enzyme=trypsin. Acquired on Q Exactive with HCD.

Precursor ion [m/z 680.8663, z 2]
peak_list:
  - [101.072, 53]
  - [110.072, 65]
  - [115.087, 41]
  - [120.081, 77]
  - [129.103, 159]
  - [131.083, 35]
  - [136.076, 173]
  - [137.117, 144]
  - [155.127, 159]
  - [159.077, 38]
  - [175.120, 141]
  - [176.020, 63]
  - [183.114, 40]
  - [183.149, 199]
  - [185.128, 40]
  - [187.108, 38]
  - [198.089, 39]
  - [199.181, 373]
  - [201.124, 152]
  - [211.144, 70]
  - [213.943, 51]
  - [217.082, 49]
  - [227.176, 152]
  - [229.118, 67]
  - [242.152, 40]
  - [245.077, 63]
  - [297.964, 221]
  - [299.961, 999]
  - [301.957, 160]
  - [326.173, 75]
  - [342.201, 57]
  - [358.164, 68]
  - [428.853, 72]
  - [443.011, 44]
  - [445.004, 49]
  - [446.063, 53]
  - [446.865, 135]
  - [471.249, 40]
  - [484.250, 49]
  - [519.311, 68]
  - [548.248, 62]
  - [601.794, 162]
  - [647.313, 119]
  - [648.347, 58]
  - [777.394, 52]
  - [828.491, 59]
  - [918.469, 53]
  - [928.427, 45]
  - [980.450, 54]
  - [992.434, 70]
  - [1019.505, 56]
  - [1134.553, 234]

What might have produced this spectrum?
ILDEIEEHNIK(+8) (confidence 99%)

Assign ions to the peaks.
155.127 -> y1; 519.311 -> y4; 648.347 -> y5; 777.394 -> y6; 1019.505 -> y8; 1134.553 -> y9; 227.176 -> b2; 342.201 -> b3; 471.249 -> b4; 137.117 -> y1-H2O; 199.181 -> a2; 110.072 -> imm(H)

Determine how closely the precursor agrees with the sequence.
+4.0 ppm, based on a calculated m/z of 680.8635.

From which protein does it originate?
Septin-2 (SEPTIN2, Q15019, Homo sapiens), residues 199 to 209.

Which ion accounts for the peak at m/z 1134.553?
m/z 1134.553 is identified as y9, representing the last 9 residues (DEIEEHNIK), charge 1+.